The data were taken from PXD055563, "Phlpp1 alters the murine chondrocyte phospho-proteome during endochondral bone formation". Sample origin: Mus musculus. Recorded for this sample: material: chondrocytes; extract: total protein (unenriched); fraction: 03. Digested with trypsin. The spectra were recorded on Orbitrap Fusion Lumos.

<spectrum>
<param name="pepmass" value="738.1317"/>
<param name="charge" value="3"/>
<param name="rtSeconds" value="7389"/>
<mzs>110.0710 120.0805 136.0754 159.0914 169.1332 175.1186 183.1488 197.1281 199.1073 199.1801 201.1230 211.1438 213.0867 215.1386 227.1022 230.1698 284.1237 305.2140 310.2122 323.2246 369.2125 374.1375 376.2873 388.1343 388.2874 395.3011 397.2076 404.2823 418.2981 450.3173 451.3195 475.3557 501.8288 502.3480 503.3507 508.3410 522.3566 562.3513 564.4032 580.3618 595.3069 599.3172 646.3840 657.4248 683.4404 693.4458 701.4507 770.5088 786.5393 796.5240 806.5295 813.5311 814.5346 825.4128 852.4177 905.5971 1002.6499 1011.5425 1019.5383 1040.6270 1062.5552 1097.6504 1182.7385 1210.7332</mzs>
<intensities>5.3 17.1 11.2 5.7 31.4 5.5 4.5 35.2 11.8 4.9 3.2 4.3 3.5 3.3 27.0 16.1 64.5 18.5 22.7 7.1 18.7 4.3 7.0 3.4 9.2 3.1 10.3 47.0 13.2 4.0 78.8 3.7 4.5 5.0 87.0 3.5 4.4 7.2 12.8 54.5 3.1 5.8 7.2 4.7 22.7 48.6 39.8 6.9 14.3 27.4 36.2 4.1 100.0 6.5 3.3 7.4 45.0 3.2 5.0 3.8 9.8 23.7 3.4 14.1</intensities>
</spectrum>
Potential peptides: {"[TMTpro]-VVPTLPEGLPVLLEK[TMTpro]": 0.99}
PTMs: a TMTpro tag on the N-terminus and a TMTpro tag on K15
Elemental formula: C92[13C]14H180N18[15N]4O27
Calculated monoisotopic mass: 2211.3739 Da
Mass error: -0.3 ppm
Intensity explained: 81%
Bond coverage: 12 of 14
From protein: Ubinuclein-2 (Ubn2, Q80WC1)
Residues: 430-444
Protein's organism: Mus musculus
Observed mass: 2211.373 Da
Peak labels: 169.1332 int VP-CO, 183.1488 int LP-CO, 197.1281 int VP, 199.1073 int PT, 211.1438 int LP, 215.1386 int TL, 227.1022 int PE, 284.1237 int PEG, 305.2140 cleaved tag, 310.2122 int LPV, 376.2873 a1, 397.2076 int LPEG, 404.2823 b1, 451.3195 y1, 475.3557 a2, 501.8288 y6 2+, 503.3507 b2, 562.3513 y2-H2O, 580.3618 y2, 595.3069 int PTLPEG, 683.4404 b4-H2O, 693.4458 y3, 701.4507 b4, 786.5393 a5, 796.5240 b5-H2O, 806.5295 y4, 814.5346 b5, 905.5971 y5, 1002.6499 y6, 1040.6270 b7, 1097.6504 b8, 1182.7385 a9, 1210.7332 b9